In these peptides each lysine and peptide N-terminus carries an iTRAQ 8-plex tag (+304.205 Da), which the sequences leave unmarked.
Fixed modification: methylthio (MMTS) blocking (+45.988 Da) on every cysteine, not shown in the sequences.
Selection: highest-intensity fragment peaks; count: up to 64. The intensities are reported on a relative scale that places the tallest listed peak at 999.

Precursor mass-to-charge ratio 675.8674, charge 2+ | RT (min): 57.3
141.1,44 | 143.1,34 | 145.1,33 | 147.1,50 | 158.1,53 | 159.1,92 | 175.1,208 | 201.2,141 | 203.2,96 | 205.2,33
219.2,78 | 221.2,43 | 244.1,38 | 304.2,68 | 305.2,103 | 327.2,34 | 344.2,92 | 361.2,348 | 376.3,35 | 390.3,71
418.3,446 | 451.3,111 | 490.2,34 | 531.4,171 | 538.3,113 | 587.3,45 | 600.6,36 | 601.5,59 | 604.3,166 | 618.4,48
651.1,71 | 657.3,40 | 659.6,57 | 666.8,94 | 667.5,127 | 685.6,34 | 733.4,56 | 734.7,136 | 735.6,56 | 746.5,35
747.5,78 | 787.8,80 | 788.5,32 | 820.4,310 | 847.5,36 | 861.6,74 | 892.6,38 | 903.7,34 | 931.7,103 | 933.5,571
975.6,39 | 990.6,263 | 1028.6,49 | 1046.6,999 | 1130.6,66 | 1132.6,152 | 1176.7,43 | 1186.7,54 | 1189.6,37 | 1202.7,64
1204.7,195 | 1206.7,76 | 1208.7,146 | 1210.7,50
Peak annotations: 175.1 = y1 +R, 361.2 = y2 +W, 490.2 = y3 +E, 604.3 = y4 +N, 733.4 = y5 +E, 820.4 = y6 +S, 933.5 = y7 +L, 418.3 = b1 +L, 531.4 = b2 +L, 618.4 = b3 +S, 747.5 = b4 +E, 861.6 = b5 +N, 990.6 = b6 +E, 1176.7 = b7 +W, 158.1 = y1-NH3, 344.2 = y2-NH3, 587.3 = y4-NH3, 390.3 = a1, 666.8 = prec-H2O^2, 159.1 = imm W
Possible sequences:
- LLSENEWR [very high]
PTMs: only the fixed ones
Molecular formula: C53[13C]7H95N16[15N]O18
Calculated monoisotopic mass: 1349.7246 Da
Explained intensity: 45%
Backbone bonds with an ion: 7 of 7
Residues whose order the peaks leave open: none

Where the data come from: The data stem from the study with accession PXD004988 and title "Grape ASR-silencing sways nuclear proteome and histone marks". Taxon: Vitis vinifera. Sample conditions: strain: 41B embryogenic cell line; material: nuclei of embryogenic suspension cells; medium: half-strength MS medium with glycerol, maltose and naphthoxyacetic acid; extract: NaCl fraction (nucleosolic proteins); itraq mix: wild type (4 channels) and VvMSA-RNAi (4 channels). The digest was prepared with trypsin. Mass spectrometer: LTQ Orbitrap Velos. Fragment masses are of low resolution, good to about 0.5 m/z.